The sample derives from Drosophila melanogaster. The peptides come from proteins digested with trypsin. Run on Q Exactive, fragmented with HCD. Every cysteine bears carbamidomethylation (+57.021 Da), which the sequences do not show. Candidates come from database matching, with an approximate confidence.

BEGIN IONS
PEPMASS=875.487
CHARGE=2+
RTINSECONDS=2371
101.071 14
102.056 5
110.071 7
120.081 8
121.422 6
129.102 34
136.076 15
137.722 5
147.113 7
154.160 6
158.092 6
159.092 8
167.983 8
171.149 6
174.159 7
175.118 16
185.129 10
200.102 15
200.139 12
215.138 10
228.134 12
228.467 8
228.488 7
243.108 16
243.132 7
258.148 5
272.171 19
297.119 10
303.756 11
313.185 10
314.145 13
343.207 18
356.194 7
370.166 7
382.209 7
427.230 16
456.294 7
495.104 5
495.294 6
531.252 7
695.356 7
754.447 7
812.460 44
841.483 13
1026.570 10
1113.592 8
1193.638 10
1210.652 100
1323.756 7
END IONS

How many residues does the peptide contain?
Number of residues: 17.

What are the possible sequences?
IAQNLPSGQSGQLIAPR
Chance of being right: 99%

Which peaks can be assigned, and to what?
imm(Q)	101.071
y1-17	158.092
y1	175.118
b2	185.129
AQ internal	200.102
NL-28 internal	200.139
NL internal	228.134
QN internal	243.108
y2	272.171
b3	313.185
AQN internal	314.145
y3	343.207
QNL internal	356.194
b4	427.230
y4	456.294
y7	754.447
y8	841.483
y10	1026.570
y11	1113.592
y12-17	1193.638
y12	1210.652
y13	1323.756

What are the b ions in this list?
b2, b3 and b4.